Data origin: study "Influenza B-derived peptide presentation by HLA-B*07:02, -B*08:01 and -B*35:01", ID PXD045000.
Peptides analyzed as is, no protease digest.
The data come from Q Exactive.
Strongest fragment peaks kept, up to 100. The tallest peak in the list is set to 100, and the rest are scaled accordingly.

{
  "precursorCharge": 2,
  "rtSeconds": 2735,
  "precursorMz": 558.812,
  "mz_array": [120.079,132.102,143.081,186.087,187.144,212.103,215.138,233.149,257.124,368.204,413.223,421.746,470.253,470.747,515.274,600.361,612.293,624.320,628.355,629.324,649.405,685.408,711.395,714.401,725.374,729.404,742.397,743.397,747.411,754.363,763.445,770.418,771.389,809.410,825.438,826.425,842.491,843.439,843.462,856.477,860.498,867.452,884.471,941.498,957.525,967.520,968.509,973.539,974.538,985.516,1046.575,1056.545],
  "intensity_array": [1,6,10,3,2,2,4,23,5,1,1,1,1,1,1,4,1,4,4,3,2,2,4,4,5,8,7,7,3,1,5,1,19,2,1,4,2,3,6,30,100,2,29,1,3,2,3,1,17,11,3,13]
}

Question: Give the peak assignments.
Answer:
ion	m/z
y1+ +L	132.10
y2+ +T	233.15
y5+ +RFI	649.41
y6+ +N	763.45
y7+ +P	860.50
y8+ +N	974.54
b2+ +AA	143.08
b3+ +N	257.12
b6+ +PNR	624.32
b7+ +F	771.39
b8+ +I	884.47
b9+ +T	985.52
y2-H2O+	215.14
y7-H2O+	842.49
y7-H2O++	421.75
b7-NH3+	754.36
b8-NH3+	867.45
a7+	743.40
a8+	856.48
a9+	957.53
int(AN)	186.09
int(NP)	212.10
int(PNR)	368.20
int(PNRF)	515.27
int(PNRFI)	628.36
int(PNRFIT)	729.40
immonium F	120.08

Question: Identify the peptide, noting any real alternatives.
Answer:
1) AANPNRFITL - 99%